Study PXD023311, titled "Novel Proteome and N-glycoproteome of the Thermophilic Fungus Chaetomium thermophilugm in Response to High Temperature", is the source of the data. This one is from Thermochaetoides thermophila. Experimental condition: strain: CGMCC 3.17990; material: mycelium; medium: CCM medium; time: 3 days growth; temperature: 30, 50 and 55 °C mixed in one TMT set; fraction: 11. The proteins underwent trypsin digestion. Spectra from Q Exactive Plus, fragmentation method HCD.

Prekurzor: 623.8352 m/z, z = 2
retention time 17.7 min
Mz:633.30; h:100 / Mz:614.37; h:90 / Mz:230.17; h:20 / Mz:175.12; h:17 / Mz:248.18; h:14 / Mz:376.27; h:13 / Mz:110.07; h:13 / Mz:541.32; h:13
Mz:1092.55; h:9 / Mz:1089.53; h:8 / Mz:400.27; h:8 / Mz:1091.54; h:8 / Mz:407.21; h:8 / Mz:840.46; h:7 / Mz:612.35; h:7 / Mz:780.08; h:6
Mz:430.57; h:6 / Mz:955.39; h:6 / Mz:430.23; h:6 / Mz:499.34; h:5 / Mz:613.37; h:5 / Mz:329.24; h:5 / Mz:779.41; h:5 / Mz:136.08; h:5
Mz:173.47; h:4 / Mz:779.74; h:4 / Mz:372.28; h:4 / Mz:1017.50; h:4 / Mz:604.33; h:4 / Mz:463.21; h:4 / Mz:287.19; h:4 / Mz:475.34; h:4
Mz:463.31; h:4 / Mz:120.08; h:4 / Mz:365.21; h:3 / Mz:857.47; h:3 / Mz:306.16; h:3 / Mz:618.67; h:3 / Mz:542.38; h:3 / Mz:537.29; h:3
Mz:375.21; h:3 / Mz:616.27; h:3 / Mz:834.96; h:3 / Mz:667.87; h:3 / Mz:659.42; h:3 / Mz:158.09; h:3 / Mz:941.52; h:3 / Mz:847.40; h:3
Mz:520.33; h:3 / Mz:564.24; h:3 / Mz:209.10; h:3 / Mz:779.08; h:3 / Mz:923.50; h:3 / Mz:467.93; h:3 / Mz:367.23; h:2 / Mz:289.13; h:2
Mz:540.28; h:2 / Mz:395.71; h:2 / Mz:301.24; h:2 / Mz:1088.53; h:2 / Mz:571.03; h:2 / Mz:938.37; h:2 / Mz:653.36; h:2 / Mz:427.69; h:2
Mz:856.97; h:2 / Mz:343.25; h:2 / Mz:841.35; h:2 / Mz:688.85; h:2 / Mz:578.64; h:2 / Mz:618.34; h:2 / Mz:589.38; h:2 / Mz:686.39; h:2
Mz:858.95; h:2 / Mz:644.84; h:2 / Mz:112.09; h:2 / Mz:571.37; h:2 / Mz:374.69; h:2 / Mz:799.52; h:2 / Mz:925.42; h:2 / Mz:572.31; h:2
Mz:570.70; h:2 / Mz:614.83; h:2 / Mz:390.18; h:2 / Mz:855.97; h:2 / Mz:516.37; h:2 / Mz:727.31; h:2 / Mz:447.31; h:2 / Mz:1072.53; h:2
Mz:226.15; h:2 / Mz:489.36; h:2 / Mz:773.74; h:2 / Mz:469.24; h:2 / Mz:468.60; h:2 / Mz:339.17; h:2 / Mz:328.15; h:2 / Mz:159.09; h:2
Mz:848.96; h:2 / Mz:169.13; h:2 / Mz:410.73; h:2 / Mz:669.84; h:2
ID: (+229.16)-GIVDPETMR
Confidence: near certain
Alternatives: nothing close
Mods: a TMT 6/10/11-plex tag on the N-terminus
Elemental formula: C50[13C]4H92N13[15N]O17S
Error: -2.5 ppm
Cleavages seen: 7 of 8
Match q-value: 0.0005
From protein: Mediator of RNA polymerase II transcription subunit 17 (MED17, G0S1R5)
Residues: 565-573
Organism: Chaetomium thermophilum
Peak labels:
m/z 112.09: imm(R-NH3)
m/z 158.09: y1-NH3
m/z 175.12: y1
m/z 230.17: cleaved tag
m/z 287.19: b1
m/z 289.13: y2-NH3
m/z 306.16: y2
m/z 328.15: internal-PET
m/z 372.28: a2
m/z 390.18: y3-NH3
m/z 400.27: b2
m/z 407.21: y3
m/z 499.34: b3
m/z 614.37: b4
m/z 614.83: p-H2O++
m/z 616.27: y5-NH3
m/z 633.30: y5
m/z 840.46: b6
m/z 847.40: y7
m/z 923.50: b7-H2O
m/z 941.52: b7